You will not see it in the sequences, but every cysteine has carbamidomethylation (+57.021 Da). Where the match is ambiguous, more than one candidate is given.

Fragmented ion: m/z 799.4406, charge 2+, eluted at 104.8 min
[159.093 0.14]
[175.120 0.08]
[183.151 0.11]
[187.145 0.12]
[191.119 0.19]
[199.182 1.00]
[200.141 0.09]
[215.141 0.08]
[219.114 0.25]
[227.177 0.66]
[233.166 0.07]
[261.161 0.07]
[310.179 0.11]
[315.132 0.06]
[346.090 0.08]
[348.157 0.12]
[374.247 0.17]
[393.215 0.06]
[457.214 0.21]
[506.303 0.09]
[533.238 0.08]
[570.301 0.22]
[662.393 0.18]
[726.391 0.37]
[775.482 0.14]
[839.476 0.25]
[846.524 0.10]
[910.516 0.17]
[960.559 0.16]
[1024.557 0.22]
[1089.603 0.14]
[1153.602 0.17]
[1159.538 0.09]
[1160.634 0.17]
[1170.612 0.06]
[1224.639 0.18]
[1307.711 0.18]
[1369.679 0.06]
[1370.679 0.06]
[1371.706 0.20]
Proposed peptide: LIFAENAIK[Formyl]LM[Oxidation]YK
P(correct): 0.90
Error: +5.1 ppm | Share of listed intensity explained: 84% | Backbone bonds with an ion: 10 of 12 | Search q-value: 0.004 | Order not shown by the fragments: Y12-K13
Matched peaks: 310.179 y2 +YK, 457.214 y3 +M[Oxidation], 570.301 y4 +L, 726.391 y5 +K[Formyl], 839.476 y6 +I, 910.516 y7 +A, 1024.557 y8 +N, 1153.602 y9 +E, 1224.639 y10 +A, 1371.706 y11 +F, 227.177 b2 +LI, 374.247 b3 +F, 393.215 y3-CH4SO, 506.303 y4-CH4SO, 662.393 y5-CH4SO, 775.482 y6-CH4SO, 960.559 y8-CH4SO, 1089.603 y9-CH4SO, 1160.634 y10-CH4SO, 1307.711 y11-CH4SO, 199.182 a2, 191.119 internal-FA-CO, 219.114 internal-FA, 233.166 internal-IF-CO, 261.161 internal-IF, 315.132 internal-AEN, 348.157 internal-FAE

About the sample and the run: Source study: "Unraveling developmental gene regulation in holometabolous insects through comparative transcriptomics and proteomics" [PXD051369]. Derived from Bombyx mori. Sample details: material: whole animal; time: egg, freshly laid (white); stage: egg. Digestion enzyme: trypsin. Mass spectrometer Orbitrap Exploris 480, fragmentation HCD.